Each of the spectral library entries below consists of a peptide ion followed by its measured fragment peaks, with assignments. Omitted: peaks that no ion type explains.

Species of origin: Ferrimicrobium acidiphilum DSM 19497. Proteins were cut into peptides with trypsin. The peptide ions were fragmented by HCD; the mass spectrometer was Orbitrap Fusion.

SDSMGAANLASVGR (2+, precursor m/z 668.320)
143.082	4	internal AA
175.071	2	a2
175.119	2	y1
191.085	3	internal SM-CO
203.066	13	b2
219.080	3	internal SM
232.141	7	y2
262.101	3	a3
272.088	14	b3-H2O
276.102	3	internal SMG
290.099	24	b3
331.209	6	y3
403.131	3	b4-H2O
418.242	19	y4
489.280	26	y5
531.191	4	b6-H2O
549.197	4	b6
602.364	15	y6
716.407	35	y7
787.444	62	y8
847.364	4	b9
858.481	28	y9
915.503	100	y10
1046.539	11	y11
1133.578	11	y12
Est. probability: 99%